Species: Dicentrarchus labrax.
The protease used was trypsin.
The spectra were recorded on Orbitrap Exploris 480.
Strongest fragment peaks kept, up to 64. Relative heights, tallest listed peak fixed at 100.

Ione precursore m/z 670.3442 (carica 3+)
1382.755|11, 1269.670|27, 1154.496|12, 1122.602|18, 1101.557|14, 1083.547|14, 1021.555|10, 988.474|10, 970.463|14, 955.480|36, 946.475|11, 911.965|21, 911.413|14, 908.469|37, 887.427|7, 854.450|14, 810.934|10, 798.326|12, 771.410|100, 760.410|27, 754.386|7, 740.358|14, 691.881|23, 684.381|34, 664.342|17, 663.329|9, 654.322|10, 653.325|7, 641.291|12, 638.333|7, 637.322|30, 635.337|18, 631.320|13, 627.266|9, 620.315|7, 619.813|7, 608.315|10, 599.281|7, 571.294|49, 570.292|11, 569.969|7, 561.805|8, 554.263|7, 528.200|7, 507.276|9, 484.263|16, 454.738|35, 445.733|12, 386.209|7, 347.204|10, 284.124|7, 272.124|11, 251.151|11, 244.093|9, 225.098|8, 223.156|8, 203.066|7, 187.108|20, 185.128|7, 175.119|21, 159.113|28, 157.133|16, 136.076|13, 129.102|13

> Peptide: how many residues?
Length: 18 residues.

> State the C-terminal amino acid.
Arginine (R).

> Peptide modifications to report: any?
No reportable modification.

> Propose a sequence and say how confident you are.
VSDSTHLFTLHSISHATR
Match confidence: high, 99%
Runners-up: nothing close

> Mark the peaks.
175.119: y1; 347.204: y3; 484.263: y4; 571.294: y5; 684.381: y6; 771.410: y7; 386.209: y7^2+; 908.469: y8; 454.738: y8^2+; 1021.555: y9; 1122.602: y10; 561.805: y10^2+; 1269.670: y11; 635.337: y11^2+; 1382.755: y12; 691.881: y12^2+; 760.410: y13^2+; 810.934: y14^2+; 854.450: y15^2+; 569.969: y15^3+; 911.965: y16^2+; 608.315: y16^3+; 955.480: y17^2+; 637.322: y17^3+; 187.108: b2; 740.358: b7; 887.427: b8; 988.474: b9; 1101.557: b10; 619.813: b11^2+; 663.329: b12^2+; 554.263: y5-NH3; 754.386: y7-NH3; 445.733: y8-H2O^2+; 946.475: y17-H2O^2+; 284.124: b3-H2O; 970.463: b9-H2O; 1083.547: b10-H2O; 654.322: b12-H2O^2+; 159.113: a2; 664.342: p-H2O^3+; 203.066: SD internal; 223.156: HL-CO internal; 225.098: HS internal; 251.151: HL internal; 620.315: b11^2+ M+1